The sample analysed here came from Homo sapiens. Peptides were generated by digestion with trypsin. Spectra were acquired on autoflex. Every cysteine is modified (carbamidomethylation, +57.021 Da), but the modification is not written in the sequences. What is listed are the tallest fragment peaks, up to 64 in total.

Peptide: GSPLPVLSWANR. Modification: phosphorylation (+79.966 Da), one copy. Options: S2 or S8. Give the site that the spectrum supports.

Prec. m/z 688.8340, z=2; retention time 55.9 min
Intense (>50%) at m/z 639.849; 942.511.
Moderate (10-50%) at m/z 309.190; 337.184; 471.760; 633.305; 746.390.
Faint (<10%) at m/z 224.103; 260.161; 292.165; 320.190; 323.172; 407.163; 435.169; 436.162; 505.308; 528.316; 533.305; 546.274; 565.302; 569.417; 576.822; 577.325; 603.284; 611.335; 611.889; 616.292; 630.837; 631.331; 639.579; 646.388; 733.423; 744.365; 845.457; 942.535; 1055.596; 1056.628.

y_8++ at 471.760, y_6 at 746.390 and y_8 at 942.511: consistent with S2, not with S8. The location is S2: GS[Phospho]PLPVLSWANR.

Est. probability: 99%
What each peak is:
mz,ion
546.274,y_4
633.305,y_5
746.390,y_6
845.457,y_7
942.511,y_8
471.760,y_8++
1055.596,y_9
576.822,y_10++
435.169,b_4
744.365,b_7
611.335,y_11-H3PO4++
224.103,b_3-H3PO4
337.184,b_4-H3PO4
533.305,b_6-H3PO4
646.388,b_7-H3PO4
733.423,b_8-H3PO4
407.163,a_4
639.849,precursor-H3PO4++